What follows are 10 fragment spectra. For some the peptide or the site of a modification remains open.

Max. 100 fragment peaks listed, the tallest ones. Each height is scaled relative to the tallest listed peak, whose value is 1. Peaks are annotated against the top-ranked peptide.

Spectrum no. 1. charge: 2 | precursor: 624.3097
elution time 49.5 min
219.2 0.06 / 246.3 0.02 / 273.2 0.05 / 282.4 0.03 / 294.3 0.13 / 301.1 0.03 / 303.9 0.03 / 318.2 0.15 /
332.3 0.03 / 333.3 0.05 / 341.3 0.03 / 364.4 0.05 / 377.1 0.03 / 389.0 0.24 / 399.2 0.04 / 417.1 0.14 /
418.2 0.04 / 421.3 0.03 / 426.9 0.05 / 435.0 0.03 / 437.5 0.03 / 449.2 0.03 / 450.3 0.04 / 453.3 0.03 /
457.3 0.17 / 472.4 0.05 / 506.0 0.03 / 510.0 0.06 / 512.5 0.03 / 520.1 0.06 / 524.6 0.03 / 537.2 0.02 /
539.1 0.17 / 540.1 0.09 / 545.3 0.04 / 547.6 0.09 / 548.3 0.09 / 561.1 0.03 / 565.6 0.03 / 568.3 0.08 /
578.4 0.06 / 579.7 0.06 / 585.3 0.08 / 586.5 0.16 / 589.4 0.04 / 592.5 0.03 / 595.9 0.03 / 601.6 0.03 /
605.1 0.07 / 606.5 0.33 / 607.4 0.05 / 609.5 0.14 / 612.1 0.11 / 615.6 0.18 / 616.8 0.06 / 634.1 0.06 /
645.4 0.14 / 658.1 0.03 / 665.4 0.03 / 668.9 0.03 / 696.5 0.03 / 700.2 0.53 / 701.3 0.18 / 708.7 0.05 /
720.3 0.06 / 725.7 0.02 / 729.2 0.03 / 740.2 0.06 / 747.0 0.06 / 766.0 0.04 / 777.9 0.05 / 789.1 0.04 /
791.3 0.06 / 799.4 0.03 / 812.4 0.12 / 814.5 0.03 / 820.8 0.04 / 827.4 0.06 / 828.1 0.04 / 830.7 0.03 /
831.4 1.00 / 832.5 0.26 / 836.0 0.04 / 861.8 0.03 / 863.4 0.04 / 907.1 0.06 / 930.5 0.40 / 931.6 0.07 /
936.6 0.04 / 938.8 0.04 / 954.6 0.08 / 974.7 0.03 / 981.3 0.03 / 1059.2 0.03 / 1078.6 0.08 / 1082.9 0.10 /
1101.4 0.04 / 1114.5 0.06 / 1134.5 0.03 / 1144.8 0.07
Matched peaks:
| m/z | ion |
|---|---|
| 294.3 | y2 |
| 318.2 | b3 |
| 399.2 | b4-H2O |
| 417.1 | b4 |
| 418.2 | b4 M+1 |
| 457.3 | y3 |
| 539.1 | y8(2+) |
| 548.3 | b5 |
| 585.3 | y4 |
| 615.6 | precursor-H2O(2+) |
| 645.4 | b6-H2O |
| 700.2 | y5 |
| 701.3 | y5 M+1 |
| 831.4 | y6 |
| 832.5 | y6 M+1 |
| 930.5 | y7 |
| 931.6 | y7 M+1 |
| 954.6 | b8 |
| 1134.5 | y9 |
Ranked matches: {"LGFVMN[Deamidated]QYFK": "50%", "LGFVMNQ[Deamidated]YFK": "45%"}
The fragments leave the site open.

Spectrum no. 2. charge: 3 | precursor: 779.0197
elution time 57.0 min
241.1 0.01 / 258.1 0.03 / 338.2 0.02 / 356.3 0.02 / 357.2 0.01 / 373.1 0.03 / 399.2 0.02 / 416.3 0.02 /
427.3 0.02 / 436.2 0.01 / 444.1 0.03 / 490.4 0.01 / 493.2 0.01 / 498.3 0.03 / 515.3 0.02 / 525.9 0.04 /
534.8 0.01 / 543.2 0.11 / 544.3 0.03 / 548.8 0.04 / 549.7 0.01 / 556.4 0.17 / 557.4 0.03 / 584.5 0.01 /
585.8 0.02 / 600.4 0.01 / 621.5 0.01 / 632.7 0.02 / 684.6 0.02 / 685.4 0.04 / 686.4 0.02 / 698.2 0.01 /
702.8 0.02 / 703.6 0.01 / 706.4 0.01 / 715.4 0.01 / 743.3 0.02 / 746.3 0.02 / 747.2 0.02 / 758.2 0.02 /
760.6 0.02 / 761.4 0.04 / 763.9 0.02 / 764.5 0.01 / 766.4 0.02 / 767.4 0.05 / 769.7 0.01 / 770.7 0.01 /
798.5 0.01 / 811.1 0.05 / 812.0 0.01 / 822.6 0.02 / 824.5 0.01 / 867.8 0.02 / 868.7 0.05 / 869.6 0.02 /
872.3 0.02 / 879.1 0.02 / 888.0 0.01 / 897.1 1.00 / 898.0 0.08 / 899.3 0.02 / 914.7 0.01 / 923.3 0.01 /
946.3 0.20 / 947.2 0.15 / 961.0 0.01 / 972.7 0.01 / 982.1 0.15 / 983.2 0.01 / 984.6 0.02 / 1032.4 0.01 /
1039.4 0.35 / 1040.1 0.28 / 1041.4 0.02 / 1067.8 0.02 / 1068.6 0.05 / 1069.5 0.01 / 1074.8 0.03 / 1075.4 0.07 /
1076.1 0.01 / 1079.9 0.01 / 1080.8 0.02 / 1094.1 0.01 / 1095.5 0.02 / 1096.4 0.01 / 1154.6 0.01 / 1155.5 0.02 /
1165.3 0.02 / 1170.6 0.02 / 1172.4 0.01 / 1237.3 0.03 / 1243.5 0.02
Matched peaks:
| m/z | ion |
|---|---|
| 258.1 | b2 |
| 373.1 | b3 |
| 444.1 | b4 |
| 515.3 | a5 |
| 543.2 | b5 |
| 544.3 | b5 M+1 |
| 556.4 | y4 |
| 557.4 | y4 M+1 |
| 585.8 | y9(2+) |
| 685.4 | y5 |
| 686.4 | y5 M+1 |
| 811.1 | y13(2+) |
| 897.1 | y15(2+) |
| 946.3 | y16(2+) |
| 982.1 | y17(2+) |
| 984.6 | y8 |
| 1039.4 | y18(2+) |
| 1075.4 | y19(2+) |
Ranked matches: {"WADAVGDESYAWDALQ[Deamidated]PHFR": "95%"}
Elemental formula: C107H143N27O33; Bonds covered: 10 of 19

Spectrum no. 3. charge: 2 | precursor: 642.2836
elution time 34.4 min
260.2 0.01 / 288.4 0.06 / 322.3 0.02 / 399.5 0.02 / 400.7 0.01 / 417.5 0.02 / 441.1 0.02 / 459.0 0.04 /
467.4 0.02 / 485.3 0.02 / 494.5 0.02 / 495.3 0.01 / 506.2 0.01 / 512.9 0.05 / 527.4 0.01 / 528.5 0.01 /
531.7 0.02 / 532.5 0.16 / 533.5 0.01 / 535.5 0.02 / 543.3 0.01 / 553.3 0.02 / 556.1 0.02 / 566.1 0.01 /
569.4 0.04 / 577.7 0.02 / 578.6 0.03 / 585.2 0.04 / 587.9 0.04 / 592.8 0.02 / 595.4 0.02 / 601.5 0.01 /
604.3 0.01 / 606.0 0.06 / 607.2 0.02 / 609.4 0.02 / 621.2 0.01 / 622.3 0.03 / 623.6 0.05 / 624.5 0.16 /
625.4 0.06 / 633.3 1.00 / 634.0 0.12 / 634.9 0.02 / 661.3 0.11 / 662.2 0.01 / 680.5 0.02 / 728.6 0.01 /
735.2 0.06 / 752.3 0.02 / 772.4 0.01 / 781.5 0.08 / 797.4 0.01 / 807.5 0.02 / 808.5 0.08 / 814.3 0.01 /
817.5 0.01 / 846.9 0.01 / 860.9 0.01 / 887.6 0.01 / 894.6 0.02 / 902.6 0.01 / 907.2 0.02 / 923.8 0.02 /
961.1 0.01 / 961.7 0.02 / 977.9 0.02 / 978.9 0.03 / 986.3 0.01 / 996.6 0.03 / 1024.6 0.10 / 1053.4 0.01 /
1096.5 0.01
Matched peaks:
| m/z | ion |
|---|---|
| 288.4 | y2 |
| 417.5 | y3 |
| 512.9 | y8(2+) |
| 532.5 | y4 |
| 533.5 | y4 M+1 |
| 578.6 | y9(2+) |
| 623.6 | b5 |
| 633.3 | precursor-H2O(2+) |
| 661.3 | y5 |
| 662.2 | y5 M+1 |
| 808.5 | y6 |
| 923.8 | y7 |
| 996.6 | b8 |
| 1024.6 | y8 |
Ranked matches: {"QMTDFEN[Deamidated]ELR": "98%"}
Elemental formula: C53H82N14O21S; Bonds covered: 8 of 9

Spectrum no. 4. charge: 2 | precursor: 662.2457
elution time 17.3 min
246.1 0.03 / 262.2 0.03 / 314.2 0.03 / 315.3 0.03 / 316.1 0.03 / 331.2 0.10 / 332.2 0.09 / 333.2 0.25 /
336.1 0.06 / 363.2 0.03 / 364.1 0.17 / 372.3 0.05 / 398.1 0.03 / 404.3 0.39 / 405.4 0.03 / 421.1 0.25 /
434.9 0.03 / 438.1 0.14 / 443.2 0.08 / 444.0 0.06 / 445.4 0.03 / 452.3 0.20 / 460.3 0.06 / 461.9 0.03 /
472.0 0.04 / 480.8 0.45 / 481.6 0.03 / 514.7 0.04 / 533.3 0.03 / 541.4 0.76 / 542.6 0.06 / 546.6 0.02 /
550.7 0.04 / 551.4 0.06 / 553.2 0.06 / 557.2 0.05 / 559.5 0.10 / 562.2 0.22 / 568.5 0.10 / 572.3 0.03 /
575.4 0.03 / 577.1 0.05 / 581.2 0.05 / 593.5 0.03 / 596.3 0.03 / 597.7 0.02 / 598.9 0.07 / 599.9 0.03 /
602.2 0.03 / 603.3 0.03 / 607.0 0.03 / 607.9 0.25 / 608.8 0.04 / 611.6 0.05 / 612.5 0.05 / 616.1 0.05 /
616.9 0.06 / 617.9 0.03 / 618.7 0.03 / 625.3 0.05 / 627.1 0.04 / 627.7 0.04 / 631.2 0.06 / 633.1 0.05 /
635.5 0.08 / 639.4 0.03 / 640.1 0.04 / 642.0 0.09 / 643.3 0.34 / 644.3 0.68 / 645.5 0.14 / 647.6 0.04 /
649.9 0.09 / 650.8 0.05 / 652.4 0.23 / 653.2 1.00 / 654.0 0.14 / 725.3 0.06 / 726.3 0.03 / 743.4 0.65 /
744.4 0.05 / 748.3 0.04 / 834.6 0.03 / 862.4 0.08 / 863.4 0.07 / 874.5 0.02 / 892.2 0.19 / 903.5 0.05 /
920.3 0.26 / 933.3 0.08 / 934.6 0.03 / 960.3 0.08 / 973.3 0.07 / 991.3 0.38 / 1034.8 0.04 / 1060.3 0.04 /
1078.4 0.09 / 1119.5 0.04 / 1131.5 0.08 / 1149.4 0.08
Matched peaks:
| m/z | ion |
|---|---|
| 246.1 | y2 |
| 333.2 | y3 |
| 336.1 | a3 |
| 364.1 | b3 |
| 404.3 | y4 |
| 405.4 | y4 M+1 |
| 421.1 | b4 |
| 452.3 | y8(2+) |
| 480.8 | y9(2+) |
| 541.4 | y5 |
| 542.6 | y5 M+1 |
| 562.2 | y10(2+) |
| 581.2 | b5 |
| 653.2 | precursor-H2O(2+) |
| 725.3 | y7-H2O |
| 743.4 | y7 |
| 744.4 | y7 M+1 |
| 892.2 | a8 |
| 903.5 | y8 |
| 920.3 | b8 |
| 973.3 | b9-H2O |
| 991.3 | b9 |
| 1060.3 | b10-H2O |
| 1078.4 | b10 |
| 1131.5 | b11-H2O |
| 1149.4 | b11 |
Ranked matches: {"C[Pyro-carbamidomethyl]GYGC[Carbamidomethyl]SDHASAR": "75%"}

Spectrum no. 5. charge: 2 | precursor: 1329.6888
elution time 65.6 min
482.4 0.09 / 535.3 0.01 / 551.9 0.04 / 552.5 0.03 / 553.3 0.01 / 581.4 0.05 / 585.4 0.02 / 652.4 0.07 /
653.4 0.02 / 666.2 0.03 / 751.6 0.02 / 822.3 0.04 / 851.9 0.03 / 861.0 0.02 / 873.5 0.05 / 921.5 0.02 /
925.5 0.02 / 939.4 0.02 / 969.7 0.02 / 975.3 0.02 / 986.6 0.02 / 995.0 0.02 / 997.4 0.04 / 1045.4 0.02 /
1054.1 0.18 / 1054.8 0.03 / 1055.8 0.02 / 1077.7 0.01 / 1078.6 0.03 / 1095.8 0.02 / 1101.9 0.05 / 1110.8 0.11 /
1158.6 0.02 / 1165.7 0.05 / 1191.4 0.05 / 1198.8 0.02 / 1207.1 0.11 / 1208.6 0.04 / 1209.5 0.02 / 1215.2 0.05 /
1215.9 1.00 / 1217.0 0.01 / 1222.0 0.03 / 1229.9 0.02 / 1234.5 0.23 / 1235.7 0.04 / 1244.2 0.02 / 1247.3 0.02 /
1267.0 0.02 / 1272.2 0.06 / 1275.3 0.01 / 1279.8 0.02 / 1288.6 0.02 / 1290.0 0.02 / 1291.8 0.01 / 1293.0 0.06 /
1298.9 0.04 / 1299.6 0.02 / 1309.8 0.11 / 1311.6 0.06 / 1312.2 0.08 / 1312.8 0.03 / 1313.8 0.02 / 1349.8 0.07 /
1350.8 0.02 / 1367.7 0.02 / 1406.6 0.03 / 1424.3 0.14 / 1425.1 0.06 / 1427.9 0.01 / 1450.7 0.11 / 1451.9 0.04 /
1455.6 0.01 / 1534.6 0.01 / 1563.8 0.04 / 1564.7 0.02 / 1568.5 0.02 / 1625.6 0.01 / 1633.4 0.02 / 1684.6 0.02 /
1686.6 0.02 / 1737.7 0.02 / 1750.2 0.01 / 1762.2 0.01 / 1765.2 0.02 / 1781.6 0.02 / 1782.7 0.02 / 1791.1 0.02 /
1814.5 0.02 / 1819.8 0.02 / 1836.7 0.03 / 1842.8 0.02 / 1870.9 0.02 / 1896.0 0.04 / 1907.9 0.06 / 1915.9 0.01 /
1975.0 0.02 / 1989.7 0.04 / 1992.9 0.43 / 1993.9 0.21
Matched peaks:
| m/z | ion |
|---|---|
| 482.4 | y4 |
| 552.5 | b5 |
| 581.4 | y5 |
| 652.4 | y6 |
| 653.4 | y6 M+1 |
| 751.6 | y7 |
| 822.3 | y8 |
| 1054.1 | y19(2+) |
| 1078.6 | b9-NH3 |
| 1110.8 | y20(2+) |
| 1207.1 | y22-H2O(2+) or y22-NH3(2+) |
| 1208.6 | b10 |
| 1209.5 | b10 M+1 |
| 1215.9 | y22(2+) |
| 1234.5 | y12 |
| 1235.7 | y12 M+1 |
| 1309.8 | b11 |
| 1349.8 | y13 |
| 1350.8 | y13 M+1 |
| 1450.7 | y14 |
| 1451.9 | y14 M+1 |
| 1563.8 | y15 |
| 1564.7 | y15 M+1 |
| 1896.0 | y17 |
| 1907.9 | b17 |
| 1975.0 | y18-H2O |
| 1992.9 | y18 |
| 1993.9 | y18 M+1 |
Ranked matches: {"DLPLINPNW[Dioxidation]LTDPTDVAVAVATYK": "85%"}
Elemental formula: C121H188N28O39; Bonds covered: 14 of 23

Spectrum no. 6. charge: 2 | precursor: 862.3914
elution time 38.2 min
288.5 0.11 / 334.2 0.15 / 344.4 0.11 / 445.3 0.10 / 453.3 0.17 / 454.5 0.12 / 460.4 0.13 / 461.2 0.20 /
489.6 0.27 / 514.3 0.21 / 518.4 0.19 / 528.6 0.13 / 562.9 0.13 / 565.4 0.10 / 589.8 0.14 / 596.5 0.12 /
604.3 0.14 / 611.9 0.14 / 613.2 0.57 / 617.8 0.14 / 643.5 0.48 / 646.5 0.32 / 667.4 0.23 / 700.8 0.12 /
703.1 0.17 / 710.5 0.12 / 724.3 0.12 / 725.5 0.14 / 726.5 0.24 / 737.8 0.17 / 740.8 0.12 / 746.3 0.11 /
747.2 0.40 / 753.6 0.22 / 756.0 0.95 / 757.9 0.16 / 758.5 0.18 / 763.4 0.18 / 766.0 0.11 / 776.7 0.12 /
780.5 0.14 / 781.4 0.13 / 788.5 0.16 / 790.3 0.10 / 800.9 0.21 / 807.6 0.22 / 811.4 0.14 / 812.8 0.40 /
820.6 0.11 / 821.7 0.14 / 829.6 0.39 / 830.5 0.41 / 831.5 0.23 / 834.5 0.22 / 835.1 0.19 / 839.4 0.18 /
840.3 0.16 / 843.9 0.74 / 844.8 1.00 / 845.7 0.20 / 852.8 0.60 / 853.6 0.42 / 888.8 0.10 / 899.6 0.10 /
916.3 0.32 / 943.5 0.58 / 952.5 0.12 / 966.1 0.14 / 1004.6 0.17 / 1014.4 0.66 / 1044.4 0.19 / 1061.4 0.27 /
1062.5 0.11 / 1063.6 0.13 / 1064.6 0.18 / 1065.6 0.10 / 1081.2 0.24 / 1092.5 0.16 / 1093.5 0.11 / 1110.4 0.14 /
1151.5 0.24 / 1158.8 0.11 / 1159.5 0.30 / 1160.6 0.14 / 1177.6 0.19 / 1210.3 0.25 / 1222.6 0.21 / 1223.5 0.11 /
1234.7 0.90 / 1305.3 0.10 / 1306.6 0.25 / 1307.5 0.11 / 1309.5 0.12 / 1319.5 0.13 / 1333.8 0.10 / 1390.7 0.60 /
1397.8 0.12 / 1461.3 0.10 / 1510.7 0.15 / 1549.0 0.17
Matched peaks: no assignments
Ranked matches: not identified

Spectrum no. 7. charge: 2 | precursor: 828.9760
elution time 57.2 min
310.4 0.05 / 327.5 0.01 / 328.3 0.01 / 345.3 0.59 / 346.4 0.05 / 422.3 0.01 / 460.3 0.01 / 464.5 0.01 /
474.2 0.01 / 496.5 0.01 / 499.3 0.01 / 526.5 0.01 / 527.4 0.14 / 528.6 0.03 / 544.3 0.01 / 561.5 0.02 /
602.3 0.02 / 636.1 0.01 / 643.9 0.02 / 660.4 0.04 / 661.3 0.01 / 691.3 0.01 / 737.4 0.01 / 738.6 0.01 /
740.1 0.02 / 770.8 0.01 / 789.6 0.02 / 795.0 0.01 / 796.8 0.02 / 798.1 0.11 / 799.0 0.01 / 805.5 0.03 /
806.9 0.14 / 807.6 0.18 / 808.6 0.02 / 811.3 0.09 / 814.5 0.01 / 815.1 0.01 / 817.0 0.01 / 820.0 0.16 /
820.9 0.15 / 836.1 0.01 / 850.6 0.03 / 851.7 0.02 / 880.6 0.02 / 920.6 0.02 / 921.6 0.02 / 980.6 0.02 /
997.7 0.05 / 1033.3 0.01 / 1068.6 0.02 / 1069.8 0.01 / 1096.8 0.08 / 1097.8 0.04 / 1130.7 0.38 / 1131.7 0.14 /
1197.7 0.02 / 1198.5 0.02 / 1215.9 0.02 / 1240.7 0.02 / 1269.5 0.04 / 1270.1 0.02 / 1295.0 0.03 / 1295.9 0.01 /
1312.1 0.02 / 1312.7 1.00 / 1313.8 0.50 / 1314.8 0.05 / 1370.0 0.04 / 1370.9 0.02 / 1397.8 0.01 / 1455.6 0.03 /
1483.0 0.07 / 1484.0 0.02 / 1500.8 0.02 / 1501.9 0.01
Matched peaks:
| m/z | ion |
|---|---|
| 345.3 | y3 |
| 527.4 | b4 |
| 528.6 | b4 M+1 |
| 561.5 | y5 |
| 643.9 | y11(2+) |
| 660.4 | y6 |
| 661.3 | y6 M+1 |
| 807.6 | y7 |
| 808.6 | y7 M+1 |
| 820.0 | precursor-H2O(2+) |
| 850.6 | b7 |
| 851.7 | b7 M+1 |
| 920.6 | y8 |
| 980.6 | b8-NH3 |
| 997.7 | b8 |
| 1096.8 | b9 |
| 1097.8 | b9 M+1 |
| 1130.7 | y10 |
| 1131.7 | y10 M+1 |
| 1295.0 | b11-H2O |
| 1312.7 | b11 |
| 1313.8 | b11 M+1 |
| 1370.0 | b12 |
| 1370.9 | b12 M+1 |
| 1483.0 | b13 |
| 1484.0 | b13 M+1 |
Ranked matches: {"[Formyl]-TLQRPILFVTDGLR": "85%"}
Elemental formula: C75H125N21O21; Bonds covered: 9 of 13

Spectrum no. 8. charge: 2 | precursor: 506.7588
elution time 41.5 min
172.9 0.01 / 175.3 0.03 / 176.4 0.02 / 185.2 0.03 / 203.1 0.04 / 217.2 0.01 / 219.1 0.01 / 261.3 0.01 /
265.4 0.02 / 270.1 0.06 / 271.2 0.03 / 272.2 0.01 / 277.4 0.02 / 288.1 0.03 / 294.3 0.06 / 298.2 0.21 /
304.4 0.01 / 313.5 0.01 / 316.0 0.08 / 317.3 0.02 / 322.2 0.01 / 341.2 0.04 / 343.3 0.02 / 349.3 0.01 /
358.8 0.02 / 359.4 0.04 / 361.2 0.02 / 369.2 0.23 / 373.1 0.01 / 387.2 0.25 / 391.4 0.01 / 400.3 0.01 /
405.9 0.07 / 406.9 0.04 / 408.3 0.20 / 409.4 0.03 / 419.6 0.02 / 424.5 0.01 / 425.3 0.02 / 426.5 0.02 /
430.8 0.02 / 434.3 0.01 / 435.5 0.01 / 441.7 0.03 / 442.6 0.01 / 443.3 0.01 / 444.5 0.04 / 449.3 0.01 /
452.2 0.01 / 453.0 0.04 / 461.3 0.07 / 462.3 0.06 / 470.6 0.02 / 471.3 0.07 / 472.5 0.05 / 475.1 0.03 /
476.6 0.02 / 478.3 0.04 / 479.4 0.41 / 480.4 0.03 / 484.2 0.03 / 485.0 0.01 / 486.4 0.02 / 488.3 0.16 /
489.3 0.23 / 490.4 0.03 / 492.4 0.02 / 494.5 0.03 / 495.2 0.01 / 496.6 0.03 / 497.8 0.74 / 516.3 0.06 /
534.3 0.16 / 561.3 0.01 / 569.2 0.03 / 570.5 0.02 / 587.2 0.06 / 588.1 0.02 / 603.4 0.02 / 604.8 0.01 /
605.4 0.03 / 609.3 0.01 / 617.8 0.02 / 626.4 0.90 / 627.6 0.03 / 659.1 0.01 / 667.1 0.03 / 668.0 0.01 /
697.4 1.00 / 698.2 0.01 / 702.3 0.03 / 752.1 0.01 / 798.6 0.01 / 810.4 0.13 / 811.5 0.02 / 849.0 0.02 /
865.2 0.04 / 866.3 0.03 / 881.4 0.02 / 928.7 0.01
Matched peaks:
| m/z | ion |
|---|---|
| 203.1 | b2 |
| 288.1 | a3 |
| 294.3 | y2 |
| 298.2 | b3-H2O |
| 369.2 | b4-H2O |
| 387.2 | b4 |
| 405.9 | y7(2+) |
| 408.3 | y3 |
| 409.4 | y3 M+1 |
| 461.3 | y4-H2O |
| 479.4 | y4 |
| 480.4 | y4 M+1 |
| 497.8 | precursor-H2O(2+) |
| 516.3 | b5-H2O |
| 534.3 | b5 |
| 605.4 | b6 |
| 626.4 | y5 |
| 697.4 | y6 |
| 698.2 | y6 M+1 |
| 702.3 | b7-NH3 |
| 810.4 | y7 |
| 811.5 | y7 M+1 |
Ranked matches: {"N[Deamidated]SIAFANFK": "99%"}
Elemental formula: C47H69N11O14; Bonds covered: 6 of 8

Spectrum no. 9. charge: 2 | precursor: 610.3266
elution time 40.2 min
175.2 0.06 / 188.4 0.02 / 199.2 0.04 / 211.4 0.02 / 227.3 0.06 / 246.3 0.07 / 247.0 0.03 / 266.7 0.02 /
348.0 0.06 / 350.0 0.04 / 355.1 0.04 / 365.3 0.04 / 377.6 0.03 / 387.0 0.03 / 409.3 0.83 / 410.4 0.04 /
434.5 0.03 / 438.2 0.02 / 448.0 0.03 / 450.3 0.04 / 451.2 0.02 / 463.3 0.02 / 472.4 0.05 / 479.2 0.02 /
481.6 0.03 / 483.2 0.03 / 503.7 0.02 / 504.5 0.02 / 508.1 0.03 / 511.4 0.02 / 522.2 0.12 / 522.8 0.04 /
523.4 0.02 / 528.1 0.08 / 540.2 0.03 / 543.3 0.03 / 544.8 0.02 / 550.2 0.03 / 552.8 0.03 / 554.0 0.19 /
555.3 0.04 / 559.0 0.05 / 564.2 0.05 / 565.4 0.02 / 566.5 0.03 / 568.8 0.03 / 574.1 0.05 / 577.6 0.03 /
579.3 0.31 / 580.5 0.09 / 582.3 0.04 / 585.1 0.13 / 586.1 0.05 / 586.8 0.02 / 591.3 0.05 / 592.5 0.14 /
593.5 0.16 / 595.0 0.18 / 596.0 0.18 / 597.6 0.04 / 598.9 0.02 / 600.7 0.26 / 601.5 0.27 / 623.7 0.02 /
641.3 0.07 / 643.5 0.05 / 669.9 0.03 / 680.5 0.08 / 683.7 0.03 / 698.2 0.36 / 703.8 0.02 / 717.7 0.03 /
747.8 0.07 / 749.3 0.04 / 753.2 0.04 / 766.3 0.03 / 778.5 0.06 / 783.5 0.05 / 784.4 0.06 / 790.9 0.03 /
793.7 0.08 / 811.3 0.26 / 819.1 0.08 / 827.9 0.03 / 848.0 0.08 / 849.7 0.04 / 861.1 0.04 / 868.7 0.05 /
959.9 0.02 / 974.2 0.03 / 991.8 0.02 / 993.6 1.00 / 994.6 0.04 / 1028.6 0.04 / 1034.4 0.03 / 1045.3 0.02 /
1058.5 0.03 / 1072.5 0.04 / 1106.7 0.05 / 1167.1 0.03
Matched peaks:
| m/z | ion |
|---|---|
| 175.2 | y1 |
| 199.2 | a2 |
| 246.3 | y2 |
| 409.3 | y3 |
| 410.4 | y3 M+1 |
| 522.2 | y4 |
| 554.0 | y10(2+) |
| 579.3 | y5 |
| 580.5 | y5 M+1 |
| 601.5 | precursor-H2O(2+) |
| 641.3 | b6 |
| 680.5 | b7-H2O |
| 698.2 | b7 |
| 811.3 | b8 |
| 993.6 | y9 |
| 994.6 | y9 M+1 |
| 1028.6 | b10-NH3 |
| 1106.7 | y10 |
Ranked matches: {"LIN[Ammonia-loss]GPYGIYAR": "60%"}

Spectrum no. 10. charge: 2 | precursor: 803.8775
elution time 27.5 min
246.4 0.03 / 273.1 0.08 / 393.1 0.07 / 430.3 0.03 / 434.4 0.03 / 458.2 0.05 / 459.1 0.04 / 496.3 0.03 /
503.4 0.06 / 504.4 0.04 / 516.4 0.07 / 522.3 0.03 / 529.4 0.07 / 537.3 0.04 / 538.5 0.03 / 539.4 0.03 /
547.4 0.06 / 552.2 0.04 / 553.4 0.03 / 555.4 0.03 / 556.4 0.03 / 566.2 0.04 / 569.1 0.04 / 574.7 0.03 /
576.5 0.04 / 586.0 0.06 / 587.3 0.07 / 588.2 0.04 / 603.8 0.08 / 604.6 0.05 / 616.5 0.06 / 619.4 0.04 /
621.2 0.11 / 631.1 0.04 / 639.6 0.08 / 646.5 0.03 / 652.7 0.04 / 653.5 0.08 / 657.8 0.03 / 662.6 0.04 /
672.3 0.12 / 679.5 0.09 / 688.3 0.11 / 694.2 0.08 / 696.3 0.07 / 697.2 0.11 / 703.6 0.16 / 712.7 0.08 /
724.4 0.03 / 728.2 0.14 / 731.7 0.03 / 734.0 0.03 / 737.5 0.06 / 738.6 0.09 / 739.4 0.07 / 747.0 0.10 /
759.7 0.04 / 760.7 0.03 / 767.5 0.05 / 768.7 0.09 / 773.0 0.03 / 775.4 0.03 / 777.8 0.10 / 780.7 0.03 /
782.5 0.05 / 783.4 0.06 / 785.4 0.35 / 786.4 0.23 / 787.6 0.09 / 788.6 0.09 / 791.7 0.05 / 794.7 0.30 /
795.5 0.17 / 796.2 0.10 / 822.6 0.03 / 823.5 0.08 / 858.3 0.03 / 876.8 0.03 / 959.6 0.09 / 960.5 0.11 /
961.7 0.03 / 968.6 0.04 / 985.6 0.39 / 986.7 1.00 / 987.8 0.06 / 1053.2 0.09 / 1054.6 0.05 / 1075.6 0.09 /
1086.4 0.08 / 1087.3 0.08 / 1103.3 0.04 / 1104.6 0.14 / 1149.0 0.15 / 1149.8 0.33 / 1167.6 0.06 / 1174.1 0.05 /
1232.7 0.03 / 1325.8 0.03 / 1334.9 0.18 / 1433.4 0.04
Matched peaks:
| m/z | ion |
|---|---|
| 273.1 | b3 |
| 430.3 | a5 |
| 458.2 | b5 |
| 503.4 | y4 |
| 616.5 | y5 |
| 621.2 | b6 |
| 639.6 | y11(2+) |
| 703.6 | y13(2+) |
| 731.7 | y6 |
| 747.0 | y14(2+) |
| 968.6 | y9-H2O |
| 986.7 | y9 |
| 987.8 | y9 M+1 |
| 1104.6 | b11 |
| 1149.8 | y10 |
| 1334.9 | y12 |
Ranked matches: {"NSAGQYPTGN[Deamidated]INVDR": "90%"}
Elemental formula: C66H103N21O26; Bonds covered: 9 of 14

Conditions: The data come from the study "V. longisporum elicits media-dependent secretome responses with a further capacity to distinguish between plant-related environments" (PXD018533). The sample analysed here came from Verticillium longisporum. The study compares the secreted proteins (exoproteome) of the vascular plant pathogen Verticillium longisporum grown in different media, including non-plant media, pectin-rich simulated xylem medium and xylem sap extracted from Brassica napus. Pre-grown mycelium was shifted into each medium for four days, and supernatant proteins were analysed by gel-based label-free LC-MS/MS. Recorded for this sample: strain: Vl43; material: culture supernatant (exoproteome); medium: simulated xylem medium; time: 4 days in test medium after 4 days pre-culture. The peptides result from digestion with trypsin. Spectra were acquired by CID fragmentation; the instrument was LTQ Orbitrap Velos. Fragment m/z values are accurate only to about 0.5.